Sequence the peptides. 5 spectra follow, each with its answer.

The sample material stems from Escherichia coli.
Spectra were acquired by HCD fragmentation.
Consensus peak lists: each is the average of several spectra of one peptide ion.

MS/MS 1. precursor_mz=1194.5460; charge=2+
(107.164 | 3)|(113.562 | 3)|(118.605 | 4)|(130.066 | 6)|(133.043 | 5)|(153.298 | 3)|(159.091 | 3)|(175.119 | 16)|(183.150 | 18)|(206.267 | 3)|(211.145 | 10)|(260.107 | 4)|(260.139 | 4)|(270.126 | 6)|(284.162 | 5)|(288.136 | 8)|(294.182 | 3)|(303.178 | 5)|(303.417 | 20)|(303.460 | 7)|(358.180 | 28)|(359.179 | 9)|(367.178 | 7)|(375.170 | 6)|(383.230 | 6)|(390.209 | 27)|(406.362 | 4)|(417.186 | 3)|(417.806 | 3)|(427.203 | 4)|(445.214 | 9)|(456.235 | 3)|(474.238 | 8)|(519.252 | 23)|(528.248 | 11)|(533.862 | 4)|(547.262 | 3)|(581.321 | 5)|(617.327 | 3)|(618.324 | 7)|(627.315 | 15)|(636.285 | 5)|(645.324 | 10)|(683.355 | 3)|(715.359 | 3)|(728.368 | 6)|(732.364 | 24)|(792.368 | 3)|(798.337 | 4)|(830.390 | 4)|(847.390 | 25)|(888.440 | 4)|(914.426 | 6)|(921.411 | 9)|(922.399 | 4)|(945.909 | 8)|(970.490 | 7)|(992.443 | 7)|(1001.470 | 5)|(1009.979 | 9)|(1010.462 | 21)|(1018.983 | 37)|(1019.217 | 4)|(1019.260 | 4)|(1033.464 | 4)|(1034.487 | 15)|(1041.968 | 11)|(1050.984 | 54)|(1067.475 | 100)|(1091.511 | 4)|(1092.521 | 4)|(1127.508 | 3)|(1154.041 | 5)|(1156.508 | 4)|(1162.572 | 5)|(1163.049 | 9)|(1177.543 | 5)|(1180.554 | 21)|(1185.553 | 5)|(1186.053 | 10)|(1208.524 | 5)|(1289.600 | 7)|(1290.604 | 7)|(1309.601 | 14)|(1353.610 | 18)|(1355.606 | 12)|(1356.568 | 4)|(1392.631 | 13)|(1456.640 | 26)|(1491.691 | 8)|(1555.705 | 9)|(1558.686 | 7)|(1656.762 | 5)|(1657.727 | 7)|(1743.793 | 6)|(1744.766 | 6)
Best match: WTPIM[Oxidation]STVM[Oxidation]EIGYDNVESQR (99%)
Cleavages seen: 15 of 19
What each peak is: 159.091 = immonium W, 175.119 = y1, 183.150 = internal PI-CO, 211.145 = internal PI, 260.139 = a2, 270.126 = b2-H2O, 288.136 = b2, 303.178 = y2, 358.180 = internal PIM[Oxidation], 359.179 = internal PIM[Oxidation] 13C, 367.178 = b3-H2O, 390.209 = y3, 445.214 = internal PIM[Oxidation]S, 519.252 = y4, 618.324 = y5, 645.324 = internal PIM[Oxidation]STV, 847.390 = y7, 945.909 = y16++, 992.443 = y8-H2O, 1010.462 = y8, 1018.983 = y18-CH4SO++, 1041.968 = y18-H2O++, 1050.984 = y18++, 1067.475 = y9, 1092.521 = y19-H2O++, 1180.554 = y10, 1185.553 = prec-H2O++, 1186.053 = prec-NH3++, 1208.524 = b10, 1309.601 = y11, 1392.631 = y12-CH4SO, 1456.640 = y12, 1491.691 = y13-CH4SO, 1555.705 = y13, 1743.793 = y15

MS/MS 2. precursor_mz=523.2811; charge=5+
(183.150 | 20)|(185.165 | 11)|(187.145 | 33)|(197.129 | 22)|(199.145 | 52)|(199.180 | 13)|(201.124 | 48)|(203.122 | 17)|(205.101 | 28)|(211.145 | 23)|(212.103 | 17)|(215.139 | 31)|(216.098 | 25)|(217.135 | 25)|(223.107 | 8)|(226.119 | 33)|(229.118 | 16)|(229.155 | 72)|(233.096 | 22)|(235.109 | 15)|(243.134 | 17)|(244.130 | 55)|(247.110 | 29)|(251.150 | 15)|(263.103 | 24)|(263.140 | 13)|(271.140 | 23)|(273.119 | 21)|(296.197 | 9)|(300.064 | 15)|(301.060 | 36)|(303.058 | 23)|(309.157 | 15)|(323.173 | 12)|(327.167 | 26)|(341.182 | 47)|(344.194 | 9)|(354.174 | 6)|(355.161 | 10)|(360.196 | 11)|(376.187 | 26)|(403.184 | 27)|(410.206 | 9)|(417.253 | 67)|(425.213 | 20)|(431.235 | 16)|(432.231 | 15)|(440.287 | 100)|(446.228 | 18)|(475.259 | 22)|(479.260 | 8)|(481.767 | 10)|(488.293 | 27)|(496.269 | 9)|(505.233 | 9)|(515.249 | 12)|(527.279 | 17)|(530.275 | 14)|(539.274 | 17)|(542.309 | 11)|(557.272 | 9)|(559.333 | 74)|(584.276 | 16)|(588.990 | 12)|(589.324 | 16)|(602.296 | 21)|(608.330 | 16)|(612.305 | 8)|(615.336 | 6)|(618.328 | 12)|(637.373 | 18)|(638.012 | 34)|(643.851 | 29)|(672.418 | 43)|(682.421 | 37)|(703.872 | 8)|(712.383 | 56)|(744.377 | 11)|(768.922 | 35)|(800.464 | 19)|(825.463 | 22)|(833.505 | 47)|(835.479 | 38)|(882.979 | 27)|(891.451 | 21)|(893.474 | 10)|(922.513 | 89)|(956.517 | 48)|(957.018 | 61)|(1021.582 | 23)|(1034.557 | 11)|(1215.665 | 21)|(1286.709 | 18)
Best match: VVMTNGVFDILHAGHVSYLANARK (99%)
Cleavages seen: 17 of 23
What each peak is: 199.145 = b2, 271.140 = internal NGV, 273.119 = internal TNG, 376.187 = internal FDI, 403.184 = internal HAGH, 431.235 = b4, 475.259 = y13+++, 479.260 = internal DILH, 488.293 = y4, 542.309 = y5-NH3, 559.333 = y5, 588.990 = y16+++, 589.324 = y16+++ 13C, 602.296 = b6, 608.330 = y11++, 638.012 = y17+++, 643.851 = y12++, 672.418 = y6, 703.872 = y13-NH3++, 712.383 = y13++, 768.922 = y14++, 825.463 = y15++, 835.479 = y7, 882.979 = y16++, 922.513 = y8, 956.517 = y17++, 957.018 = y17++ 13C, 1021.582 = y9, 1034.557 = y19++, 1215.665 = y11, 1286.709 = y12

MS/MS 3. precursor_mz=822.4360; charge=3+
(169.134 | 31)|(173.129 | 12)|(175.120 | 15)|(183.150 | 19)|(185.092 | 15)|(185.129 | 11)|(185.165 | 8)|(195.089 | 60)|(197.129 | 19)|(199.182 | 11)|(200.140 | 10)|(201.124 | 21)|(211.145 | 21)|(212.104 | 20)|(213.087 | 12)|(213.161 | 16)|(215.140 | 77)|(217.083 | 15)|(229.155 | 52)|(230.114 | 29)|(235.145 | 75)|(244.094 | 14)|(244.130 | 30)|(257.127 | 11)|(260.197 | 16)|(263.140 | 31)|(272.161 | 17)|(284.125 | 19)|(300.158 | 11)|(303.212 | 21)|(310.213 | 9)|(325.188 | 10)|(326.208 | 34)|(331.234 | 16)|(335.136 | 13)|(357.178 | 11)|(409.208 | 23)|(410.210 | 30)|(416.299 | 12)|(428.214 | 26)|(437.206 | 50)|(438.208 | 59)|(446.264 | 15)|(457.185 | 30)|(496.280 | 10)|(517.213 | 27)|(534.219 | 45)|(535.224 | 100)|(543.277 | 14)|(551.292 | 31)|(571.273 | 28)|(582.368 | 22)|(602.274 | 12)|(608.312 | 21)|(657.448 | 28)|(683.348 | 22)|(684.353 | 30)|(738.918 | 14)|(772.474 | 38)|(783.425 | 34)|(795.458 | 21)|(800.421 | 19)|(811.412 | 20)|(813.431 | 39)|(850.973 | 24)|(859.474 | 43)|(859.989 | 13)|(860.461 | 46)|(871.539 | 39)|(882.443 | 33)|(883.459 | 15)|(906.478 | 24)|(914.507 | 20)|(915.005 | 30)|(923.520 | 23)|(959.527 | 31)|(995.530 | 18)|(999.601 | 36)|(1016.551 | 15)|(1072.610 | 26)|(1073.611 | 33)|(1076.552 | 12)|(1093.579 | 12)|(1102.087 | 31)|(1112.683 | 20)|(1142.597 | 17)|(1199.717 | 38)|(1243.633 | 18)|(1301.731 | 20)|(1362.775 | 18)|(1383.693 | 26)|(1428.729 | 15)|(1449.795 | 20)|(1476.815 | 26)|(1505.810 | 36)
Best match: VYGNWQQLNYSLQVDQLLRK (99%)
Cleavages seen: 15 of 19
What each peak is: 200.140 = y3-NH3++, 235.145 = a2, 263.140 = b2, 303.212 = y2, 335.136 = internal YGN, 357.178 = internal DQL, 416.299 = y3, 602.274 = b5-H2O, 657.448 = y5, 738.918 = y12++, 772.474 = y6, 795.458 = y13++, 850.973 = y14-NH3++, 859.474 = y14++, 859.989 = y14++ 13C, 871.539 = y7, 914.507 = y15-H2O++, 915.005 = y15-NH3++, 923.520 = y15++, 999.601 = y8, 1016.551 = y16++, 1093.579 = y18-NH3++, 1102.087 = y18++, 1112.683 = y9, 1199.717 = y10, 1362.775 = y11, 1476.815 = y12

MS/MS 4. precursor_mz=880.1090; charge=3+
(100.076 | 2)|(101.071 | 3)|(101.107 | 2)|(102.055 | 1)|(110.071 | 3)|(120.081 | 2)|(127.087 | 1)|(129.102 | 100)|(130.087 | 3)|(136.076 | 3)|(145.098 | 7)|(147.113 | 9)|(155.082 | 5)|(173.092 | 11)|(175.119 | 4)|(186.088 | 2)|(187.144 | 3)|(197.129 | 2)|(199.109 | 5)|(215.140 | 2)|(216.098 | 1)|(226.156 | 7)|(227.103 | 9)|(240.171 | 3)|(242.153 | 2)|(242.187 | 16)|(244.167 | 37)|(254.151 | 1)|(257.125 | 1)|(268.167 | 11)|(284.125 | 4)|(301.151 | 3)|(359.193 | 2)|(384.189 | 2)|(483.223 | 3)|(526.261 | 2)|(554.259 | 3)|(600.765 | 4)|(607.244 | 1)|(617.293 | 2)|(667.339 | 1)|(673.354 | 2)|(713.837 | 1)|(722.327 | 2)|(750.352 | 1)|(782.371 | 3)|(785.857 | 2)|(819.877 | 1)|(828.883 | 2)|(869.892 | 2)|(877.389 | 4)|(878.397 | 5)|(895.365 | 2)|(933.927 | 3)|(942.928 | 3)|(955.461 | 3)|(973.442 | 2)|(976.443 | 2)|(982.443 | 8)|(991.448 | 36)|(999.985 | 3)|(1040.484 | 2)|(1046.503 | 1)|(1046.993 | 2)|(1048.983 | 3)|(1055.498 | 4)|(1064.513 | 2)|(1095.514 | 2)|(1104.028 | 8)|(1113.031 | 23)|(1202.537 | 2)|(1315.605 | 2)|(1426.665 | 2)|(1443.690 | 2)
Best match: ATLKPEGQAALDQLYSQLSNLDPK with a potassium ion in place of a proton (+37.956 Da); the site is not settled (90%)
What each peak is: 101.071 = immonium Q, 101.107 = immonium K, 102.055 = immonium E, 129.102 = y1-H2O, 130.087 = y1-NH3, 136.076 = immonium Y, 145.098 = a2, 147.113 = y1, 155.082 = b2-H2O, 173.092 = b2, 226.156 = y2-H2O, 244.167 = y2, 257.125 = internal GQA, 268.167 = b3-H2O, 284.125 = internal PEG, 359.193 = y3, 483.223 = internal PEGQA, 554.259 = internal PEGQAA, 617.293 = b12++, 673.354 = y6, 999.985 = y18++, 1055.498 = y19-H2O++, 1064.513 = y19++, 1104.028 = y20-H2O++, 1113.031 = y20++

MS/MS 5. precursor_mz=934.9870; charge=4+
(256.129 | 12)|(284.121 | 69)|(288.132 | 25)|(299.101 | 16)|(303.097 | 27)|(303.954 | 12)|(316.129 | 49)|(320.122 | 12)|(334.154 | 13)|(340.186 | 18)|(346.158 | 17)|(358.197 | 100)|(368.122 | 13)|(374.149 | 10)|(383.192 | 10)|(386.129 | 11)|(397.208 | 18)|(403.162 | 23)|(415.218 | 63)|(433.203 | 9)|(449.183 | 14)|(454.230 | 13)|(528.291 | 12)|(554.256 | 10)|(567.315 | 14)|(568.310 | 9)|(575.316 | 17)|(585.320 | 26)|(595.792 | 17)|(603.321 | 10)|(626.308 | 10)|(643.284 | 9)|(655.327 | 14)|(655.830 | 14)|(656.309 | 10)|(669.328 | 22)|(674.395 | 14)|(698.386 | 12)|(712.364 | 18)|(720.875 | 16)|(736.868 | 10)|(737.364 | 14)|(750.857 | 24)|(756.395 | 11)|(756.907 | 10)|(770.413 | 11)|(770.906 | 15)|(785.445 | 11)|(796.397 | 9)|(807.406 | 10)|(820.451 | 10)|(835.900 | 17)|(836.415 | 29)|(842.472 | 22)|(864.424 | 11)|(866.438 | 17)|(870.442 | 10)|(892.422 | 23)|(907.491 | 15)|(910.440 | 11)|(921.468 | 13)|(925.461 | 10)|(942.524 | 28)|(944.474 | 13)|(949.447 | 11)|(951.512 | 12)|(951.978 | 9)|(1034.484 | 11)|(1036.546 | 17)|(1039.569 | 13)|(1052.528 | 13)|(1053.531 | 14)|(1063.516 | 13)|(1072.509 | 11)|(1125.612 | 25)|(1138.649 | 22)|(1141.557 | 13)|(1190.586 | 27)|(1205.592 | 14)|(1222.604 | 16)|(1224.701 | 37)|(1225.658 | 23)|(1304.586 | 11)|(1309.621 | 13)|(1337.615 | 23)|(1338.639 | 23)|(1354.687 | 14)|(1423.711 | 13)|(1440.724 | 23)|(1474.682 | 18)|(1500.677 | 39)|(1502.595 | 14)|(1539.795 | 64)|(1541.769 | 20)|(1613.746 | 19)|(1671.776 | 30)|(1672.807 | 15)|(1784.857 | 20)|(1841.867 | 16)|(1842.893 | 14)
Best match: WESPVGPIKLDFAVPVADKDEHGLQFYIGLGPEL (90%)
Cleavages seen: 13 of 33
What each peak is: 284.121 = internal GPE, 288.132 = a2, 316.129 = b2, 340.186 = y3-H2O, 358.197 = y3, 383.192 = internal PVAD, 397.208 = y4-H2O, 403.162 = b3, 415.218 = y4, 433.203 = internal DFAV, 528.291 = y5, 567.315 = y6-H2O, 568.310 = y6-H2O 13C, 585.320 = y6, 603.321 = b11-NH3++, 626.308 = internal PVADKD, 656.309 = b6, 698.386 = y7, 712.364 = b13-NH3++, 720.875 = b13++, 770.413 = b14++, 770.906 = b14++ 13C, 835.900 = y15-NH3++, 836.415 = y15-NH3++ 13C, 866.438 = b8, 910.440 = b25+++, 1205.592 = b11-NH3, 1222.604 = b11, 1423.711 = b13-NH3, 1440.724 = b13, 1539.795 = b14